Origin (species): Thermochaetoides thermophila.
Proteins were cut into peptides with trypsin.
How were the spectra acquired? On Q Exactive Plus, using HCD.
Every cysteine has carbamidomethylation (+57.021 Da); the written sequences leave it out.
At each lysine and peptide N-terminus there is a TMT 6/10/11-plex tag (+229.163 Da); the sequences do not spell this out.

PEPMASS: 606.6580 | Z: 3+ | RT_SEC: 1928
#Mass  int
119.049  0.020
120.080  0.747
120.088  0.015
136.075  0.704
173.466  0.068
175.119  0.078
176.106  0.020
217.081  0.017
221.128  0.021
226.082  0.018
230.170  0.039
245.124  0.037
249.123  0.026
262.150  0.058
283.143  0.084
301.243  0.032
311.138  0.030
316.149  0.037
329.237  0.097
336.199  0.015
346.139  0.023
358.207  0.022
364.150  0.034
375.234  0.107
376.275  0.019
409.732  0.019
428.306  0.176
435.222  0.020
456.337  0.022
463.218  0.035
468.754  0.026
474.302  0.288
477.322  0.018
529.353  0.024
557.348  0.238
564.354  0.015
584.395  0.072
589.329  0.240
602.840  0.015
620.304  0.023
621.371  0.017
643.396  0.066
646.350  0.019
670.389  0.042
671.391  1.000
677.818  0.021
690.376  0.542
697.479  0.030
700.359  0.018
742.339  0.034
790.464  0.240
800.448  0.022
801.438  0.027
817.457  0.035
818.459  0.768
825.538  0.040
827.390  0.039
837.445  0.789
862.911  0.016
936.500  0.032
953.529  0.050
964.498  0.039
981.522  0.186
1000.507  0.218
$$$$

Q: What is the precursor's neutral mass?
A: Taking the proton mass 1.00728 off the m/z and then multiplying by 3 gives 1816.952 Da.

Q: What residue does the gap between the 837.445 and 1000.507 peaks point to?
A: Peak-to-peak difference 163.062; matches tyrosine (Y), residue mass 163.063.

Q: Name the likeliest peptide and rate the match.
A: VVENFYFTDVISR (near certain, 99%)

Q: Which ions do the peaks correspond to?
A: immonium F = 120.080 | immonium Y = 136.075 | y1 = 175.119 | TD internal = 217.081 | FT-28 internal = 221.128 | intact tag = 230.170 | y2-17 = 245.124 | FT internal = 249.123 | y2 = 262.150 | FY-28 internal = 283.143 | a1 = 301.243 | FY internal = 311.138 | TDV internal = 316.149 | b1 = 329.237 | FTD-18 internal = 346.139 | y3-17 = 358.207 | FTD internal = 364.150 | y3 = 375.234 | b2 = 428.306 | FTDV internal = 463.218 | y4 = 474.302 | a3 = 529.353 | b3 = 557.348 | y5 = 589.329 | a4 = 643.396 | b4 = 671.391 | y6 = 690.376 | a5 = 790.464 | b5-18 = 800.448 | b5-17 = 801.438 | b5 = 818.459 | y7 = 837.445 | a6 = 953.529 | b6-17 = 964.498 | b6 = 981.522 | y8 = 1000.507

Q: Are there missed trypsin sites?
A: Missed sites: 0.